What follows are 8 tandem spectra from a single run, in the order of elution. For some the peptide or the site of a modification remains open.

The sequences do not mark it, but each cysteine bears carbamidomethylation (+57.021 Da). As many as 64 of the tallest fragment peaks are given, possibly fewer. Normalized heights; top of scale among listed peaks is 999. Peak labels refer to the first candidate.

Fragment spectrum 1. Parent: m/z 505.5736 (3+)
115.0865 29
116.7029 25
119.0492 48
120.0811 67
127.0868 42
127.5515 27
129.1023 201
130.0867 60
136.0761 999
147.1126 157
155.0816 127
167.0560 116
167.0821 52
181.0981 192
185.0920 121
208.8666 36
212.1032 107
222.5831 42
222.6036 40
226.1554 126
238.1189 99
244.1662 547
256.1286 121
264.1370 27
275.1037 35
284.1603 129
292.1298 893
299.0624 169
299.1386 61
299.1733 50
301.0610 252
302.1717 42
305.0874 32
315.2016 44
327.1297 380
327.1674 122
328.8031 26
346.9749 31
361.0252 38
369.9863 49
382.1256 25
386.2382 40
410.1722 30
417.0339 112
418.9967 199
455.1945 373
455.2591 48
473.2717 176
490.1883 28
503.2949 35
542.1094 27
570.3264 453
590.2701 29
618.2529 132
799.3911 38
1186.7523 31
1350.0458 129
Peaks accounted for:
- 147.1126: y1
- 244.1662: y2
- 315.2016: y3
- 386.2382: y4
- 473.2717: y5
- 570.3264: y6
- 799.3911: y9
- 292.1298: b2
- 455.1945: b3
- 618.2529: b4
- 129.1023: y1-H2O
- 130.0867: y1-NH3
- 226.1554: y2-H2O
- 455.2591: y5-H2O
- 275.1037: b2-NH3
- 264.1370: a2
- 127.0868: internal PG-CO
- 155.0816: internal PG
- 167.0821: internal PS-H2O
- 185.0920: internal PS
- 212.1032: internal PGG
- 238.1189: internal PSA-H2O
- 256.1286: internal PSA
- 327.1297: internal PGGD
- 327.1674: internal PSAA
- 136.0761: imm(Y)
Proposed peptide: YQYYPGGDPSAAPK as its M+1 isotope - near certain, 99%
Molecular formula: C70H96N16O22 | Monoisotopic mass: 1512.6885 Da | Bond coverage: 10 of 13 | From protein: Uncharacterized protein (SMACR_05460, A0A8S8ZPS1) | Species: Sordaria macrospora | Residues the ladder does not order: Y1-Q2, G6-D8

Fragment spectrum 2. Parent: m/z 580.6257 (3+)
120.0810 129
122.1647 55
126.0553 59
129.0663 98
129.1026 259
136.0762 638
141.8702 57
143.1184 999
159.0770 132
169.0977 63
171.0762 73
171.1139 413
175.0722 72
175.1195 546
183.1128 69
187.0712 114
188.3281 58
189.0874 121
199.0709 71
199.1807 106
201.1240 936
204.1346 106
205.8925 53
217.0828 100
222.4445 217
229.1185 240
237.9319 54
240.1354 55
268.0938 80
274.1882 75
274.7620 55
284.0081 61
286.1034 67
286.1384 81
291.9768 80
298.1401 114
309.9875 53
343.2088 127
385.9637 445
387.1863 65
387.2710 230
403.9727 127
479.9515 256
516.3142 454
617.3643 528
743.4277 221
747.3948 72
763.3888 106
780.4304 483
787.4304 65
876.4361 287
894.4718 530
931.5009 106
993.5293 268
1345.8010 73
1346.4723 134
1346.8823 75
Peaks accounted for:
- 175.1195: y1
- 274.1882: y2
- 387.2710: y3
- 516.3142: y4
- 617.3643: y5
- 780.4304: y6
- 894.4718: y7
- 993.5293: y8
- 171.1139: b2
- 286.1384: b3
- 387.1863: b4
- 763.3888: y6-NH3
- 143.1184: a2
- 171.0762: internal TS-H2O
- 175.0722: internal SS
- 189.0874: internal TS
- 199.0709: internal DT-H2O
- 217.0828: internal DT
- 136.0762: imm(Y)
Proposed peptide: AVDTSSGQVNYTELVR as its M+1 isotope - near certain, 98%
Molecular formula: C73H119N21O28 | Monoisotopic mass: 1737.8533 Da | Bond coverage: 11 of 15 | From protein: Calmodulin (SMACR_04743, A0A8S9A6H6) | Species: Sordaria macrospora | Residues the ladder does not order: A1-V2, S5-Q8

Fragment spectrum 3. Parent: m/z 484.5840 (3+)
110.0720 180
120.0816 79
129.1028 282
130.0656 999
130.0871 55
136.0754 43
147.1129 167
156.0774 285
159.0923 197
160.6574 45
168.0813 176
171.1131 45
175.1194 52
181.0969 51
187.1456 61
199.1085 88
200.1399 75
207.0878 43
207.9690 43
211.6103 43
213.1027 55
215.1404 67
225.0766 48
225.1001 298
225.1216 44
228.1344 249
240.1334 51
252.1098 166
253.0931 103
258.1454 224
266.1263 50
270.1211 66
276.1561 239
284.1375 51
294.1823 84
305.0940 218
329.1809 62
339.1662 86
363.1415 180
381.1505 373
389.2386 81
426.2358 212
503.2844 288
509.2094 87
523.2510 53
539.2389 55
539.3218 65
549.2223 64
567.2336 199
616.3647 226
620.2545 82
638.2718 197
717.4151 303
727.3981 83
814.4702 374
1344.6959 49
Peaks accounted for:
- 147.1129: y1
- 276.1561: y2
- 389.2386: y3
- 503.2844: y4
- 616.3647: y5
- 717.4151: y6
- 814.4702: y7
- 253.0931: b2
- 381.1505: b3
- 567.2336: b4
- 638.2718: b5
- 129.1028: y1-H2O
- 130.0871: y1-NH3
- 258.1454: y2-H2O
- 130.0656: y2-NH3 2+
- 363.1415: b3-H2O
- 549.2223: b4-H2O
- 620.2545: b5-H2O
- 523.2510: b9-H2O 2+
- 225.1001: a2
- 539.2389: a4
- 171.1131: internal PT-CO
- 181.0969: internal PT-H2O
- 187.1456: internal TL-CO
- 199.1085: internal PT
- 200.1399: internal LN-CO
- 215.1404: internal TL
- 228.1344: internal LN
- 266.1263: internal HQ
- 329.1809: internal TLN
- 426.2358: internal PTLN
- 539.3218: internal PTLNI
- 110.0720: imm(H)
- 159.0923: imm(W)
Proposed peptide: N(deam)HQWAPTLNIEK - very likely, 90% or NHQ(deam)WAPTLNIEK - long shot, 5%
Localization is not certain.
Molecular formula: C65H98N18O20 | Monoisotopic mass: 1450.7205 Da | Bond coverage: 10 of 11 | From protein: Large ribosomal subunit protein uL15 (SMACR_02651, A0A8S9A377) | Species: Sordaria macrospora | Residues the ladder does not order: N1-H2

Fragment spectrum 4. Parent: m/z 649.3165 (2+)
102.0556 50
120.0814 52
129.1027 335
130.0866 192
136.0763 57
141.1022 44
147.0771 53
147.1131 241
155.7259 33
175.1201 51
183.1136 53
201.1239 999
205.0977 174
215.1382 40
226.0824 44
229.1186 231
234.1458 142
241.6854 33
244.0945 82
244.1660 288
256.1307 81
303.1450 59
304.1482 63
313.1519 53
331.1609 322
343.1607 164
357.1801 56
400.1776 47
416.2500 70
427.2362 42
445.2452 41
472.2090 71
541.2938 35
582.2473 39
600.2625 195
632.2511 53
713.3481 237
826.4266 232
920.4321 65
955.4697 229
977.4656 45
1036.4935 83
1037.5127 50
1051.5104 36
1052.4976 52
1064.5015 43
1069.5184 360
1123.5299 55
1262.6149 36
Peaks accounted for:
- 147.1131: y1
- 234.1458: y2
- 600.2625: y6
- 713.3481: y7
- 357.1801: y7 2+
- 826.4266: y8
- 955.4697: y9
- 1069.5184: y10
- 229.1186: b2
- 343.1607: b3
- 472.2090: b4
- 920.4321: b8
- 977.4656: b9
- 1064.5015: b10
- 129.1027: y1-H2O
- 130.0866: y1-NH3
- 304.1482: y3-NH3
- 582.2473: y6-H2O
- 1051.5104: y10-H2O
- 1052.4976: y10-NH3
- 201.1239: a2
- 1036.4935: a10
- 226.0824: internal NE-H2O
- 244.0945: internal NE
- 102.0556: imm(E)
Proposed peptide: DLNELIAEGSSK with a sodium ion in place of a proton (+21.982 Da) (unlocalised) - very likely, 90%
From protein: 60S acidic ribosomal protein P2 (SMACR_00256, A0A8S9A4E6) | Species: Sordaria macrospora

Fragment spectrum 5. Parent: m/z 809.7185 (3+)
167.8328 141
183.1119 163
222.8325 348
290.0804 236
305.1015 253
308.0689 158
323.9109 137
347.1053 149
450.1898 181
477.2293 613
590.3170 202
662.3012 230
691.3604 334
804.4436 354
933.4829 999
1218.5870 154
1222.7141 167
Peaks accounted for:
- 477.2293: y5
- 590.3170: y6
- 691.3604: y7
- 804.4436: y8
- 933.4829: y9
- 662.3012: b6
- 290.0804: internal CE
Proposed peptide: ALCM(ox)GIGTVCEGEVELTLGSGEK as its M+1 isotope - very likely, 90%
Molecular formula: C99H168N26O38S3 | Monoisotopic mass: 2425.1175 Da | Bond coverage: 6 of 22 | Residues the ladder does not order: A1-I6, G7-V14, G19-K23

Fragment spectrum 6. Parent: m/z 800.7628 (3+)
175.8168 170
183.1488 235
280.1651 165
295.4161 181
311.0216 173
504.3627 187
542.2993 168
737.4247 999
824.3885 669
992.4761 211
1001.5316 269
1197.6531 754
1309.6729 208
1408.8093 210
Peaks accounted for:
- 737.4247: y7
- 1001.5316: y9
- 1197.6531: y11
- 824.3885: b7
- 992.4761: b9
Proposed peptide: KYFGDVNPAPIPVTYPIPTGPR as its M+1 isotope - toss-up, 60% or none of these - toss-up, 40%

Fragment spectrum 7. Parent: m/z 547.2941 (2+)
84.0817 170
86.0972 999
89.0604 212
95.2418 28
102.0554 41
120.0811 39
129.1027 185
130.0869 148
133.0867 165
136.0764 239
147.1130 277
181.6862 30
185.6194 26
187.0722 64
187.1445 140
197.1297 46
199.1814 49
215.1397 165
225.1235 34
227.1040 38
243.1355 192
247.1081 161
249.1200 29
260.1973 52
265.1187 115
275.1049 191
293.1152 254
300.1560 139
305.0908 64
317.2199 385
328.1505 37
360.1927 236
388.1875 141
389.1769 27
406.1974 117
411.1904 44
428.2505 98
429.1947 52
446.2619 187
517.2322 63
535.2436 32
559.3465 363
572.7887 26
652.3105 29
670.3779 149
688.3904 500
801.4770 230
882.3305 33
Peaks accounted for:
- 147.1130: y1
- 260.1973: y2
- 317.2199: y3
- 446.2619: y4
- 559.3465: y5
- 688.3904: y6
- 801.4770: y7
- 293.1152: b2
- 406.1974: b3
- 535.2436: b4
- 129.1027: y1-H2O
- 130.0869: y1-NH3
- 428.2505: y4-H2O
- 670.3779: y6-H2O
- 275.1049: b2-H2O
- 388.1875: b3-H2O
- 517.2322: b4-H2O
- 265.1187: a2
- 187.0722: internal EG
- 187.1445: internal TL-CO
- 197.1297: internal TL-H2O
- 215.1397: internal TL
- 225.1235: internal LE-H2O
- 243.1355: internal LE
- 300.1560: internal LEG
- 84.0817: imm(K-NH3)
- 86.0972: imm(L/I)
- 102.0554: imm(E)
- 136.0764: imm(Y)
Proposed peptide: (fo)-YTLELEGLK - very likely, 85% or none of these - long shot, 15%
Molecular formula: C50H80N10O17 | Monoisotopic mass: 1092.5703 Da | Bond coverage: 7 of 8 | From protein: 60S ribosomal protein L27 (SMACR_02509, A0A8S8ZN93) | Species: Sordaria macrospora | Residues the ladder does not order: Y1-T2

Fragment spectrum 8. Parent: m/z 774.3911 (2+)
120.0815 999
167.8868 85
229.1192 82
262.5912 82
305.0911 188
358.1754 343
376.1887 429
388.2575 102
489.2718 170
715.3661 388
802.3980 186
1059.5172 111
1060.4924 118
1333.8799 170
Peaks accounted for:
- 388.2575: y4
- 715.3661: y7
- 802.3980: y8
- 1059.5172: y10
- 229.1192: b2
- 376.1887: b3
- 489.2718: b4
- 358.1754: b3-H2O
- 120.0815: imm(F)
Proposed peptide: (fo)-VTFIAWSPDDAGIK - toss-up, 40% or none of these - toss-up, 60%

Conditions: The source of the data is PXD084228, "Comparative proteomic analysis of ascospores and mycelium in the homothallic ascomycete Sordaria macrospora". The sample was taken from Sordaria macrospora. Proteins were cut into peptides with trypsin. Peptides were fragmented with HCD and the spectra were recorded on Q Exactive HF.